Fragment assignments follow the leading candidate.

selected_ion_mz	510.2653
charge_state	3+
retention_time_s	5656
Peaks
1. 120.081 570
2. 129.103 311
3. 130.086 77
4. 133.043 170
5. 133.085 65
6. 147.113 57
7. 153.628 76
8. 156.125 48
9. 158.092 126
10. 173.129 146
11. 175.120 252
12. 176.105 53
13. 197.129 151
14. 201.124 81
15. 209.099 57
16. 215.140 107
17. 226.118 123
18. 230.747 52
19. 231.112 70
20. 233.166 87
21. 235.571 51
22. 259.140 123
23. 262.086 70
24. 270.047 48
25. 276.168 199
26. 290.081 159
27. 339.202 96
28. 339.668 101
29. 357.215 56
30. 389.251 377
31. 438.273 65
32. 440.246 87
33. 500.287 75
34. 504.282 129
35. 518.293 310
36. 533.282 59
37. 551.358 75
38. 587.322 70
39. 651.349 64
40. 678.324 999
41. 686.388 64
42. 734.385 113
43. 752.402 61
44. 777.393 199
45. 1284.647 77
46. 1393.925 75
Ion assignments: y_1 175.120, y_2 276.168, y_3 389.251, y_4 518.293, y_5 678.324, y_5^2 339.668, y_6 777.393, b_3 357.215, b_4 504.282, b_5 651.349, b_6 752.402, y_1-17 158.092, y_2-17 259.140, y_4-18 500.287, b_2-18 226.118, b_3-18 339.202, b_6-18 734.385, int. TV-28 173.129, int. IT-18 197.129, int. TV 201.124, int. IT 215.140, int. C[Carbamidomethyl]E-28 262.086, int. C[Carbamidomethyl]E 290.081, imm. F 120.081, imm. C(cam) 133.043
Top hit: DKLFFTVC[Carbamidomethyl]EITR (high, 99%)
PTMs: carbamidomethylation on C8
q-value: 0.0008
Neutral mass: 1527.774 Da
Order not shown by the fragments: D1-L3

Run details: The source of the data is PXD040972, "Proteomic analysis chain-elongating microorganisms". Sample details: organism: Clostridium kluyveri-dominated enrichment culture; material: cell pellet; medium: mineral medium. Peptides were produced with trypsin as the protease. The spectra come from Q Exactive, and fragmentation was by HCD.